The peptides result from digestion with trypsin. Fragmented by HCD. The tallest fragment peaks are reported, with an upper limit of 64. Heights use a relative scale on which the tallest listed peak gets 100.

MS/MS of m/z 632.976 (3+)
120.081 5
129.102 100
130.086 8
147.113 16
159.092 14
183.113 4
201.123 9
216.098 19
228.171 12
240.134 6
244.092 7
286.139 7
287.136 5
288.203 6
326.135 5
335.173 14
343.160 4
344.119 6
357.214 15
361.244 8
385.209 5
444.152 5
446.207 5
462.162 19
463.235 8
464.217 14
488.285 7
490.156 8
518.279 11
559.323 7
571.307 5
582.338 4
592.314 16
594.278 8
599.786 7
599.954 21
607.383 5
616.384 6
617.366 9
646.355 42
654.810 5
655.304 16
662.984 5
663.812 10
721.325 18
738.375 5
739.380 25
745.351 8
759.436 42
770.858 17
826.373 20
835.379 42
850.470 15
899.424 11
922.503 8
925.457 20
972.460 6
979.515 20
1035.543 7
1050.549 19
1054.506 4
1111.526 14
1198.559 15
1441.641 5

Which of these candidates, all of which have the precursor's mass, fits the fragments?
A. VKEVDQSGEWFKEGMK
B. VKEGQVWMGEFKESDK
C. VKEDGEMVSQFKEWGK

Answer: A
Match counts for b and y ions: 21 for A, 6 for B and 6 for C.

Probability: 0.99
Fragment assignments: 147.11 y1 | 335.17 y3 | 464.22 y4 | 592.31 y5 | 739.38 y6 | 925.46 y7 | 463.24 y7 2+ | 1054.51 y8 | 1111.53 y9 | 1198.56 y10 | 599.79 y10 2+ | 663.81 y11 2+ | 1441.64 y12 | 721.33 y12 2+ | 770.86 y13 2+ | 835.38 y14 2+ | 899.42 y15 2+ | 599.95 y15 3+ | 228.17 b2 | 357.21 b3 | 571.31 b5 | 972.46 b9 | 129.10 y1-H2O | 130.09 y1-NH3 | 446.21 y4-H2O | 654.81 y11-H2O 2+ | 655.30 y11-NH3 2+ | 826.37 y14-H2O 2+ | 216.10 internal QS | 244.09 internal DQ | 343.16 internal VDQ | 120.08 immonium F | 159.09 immonium W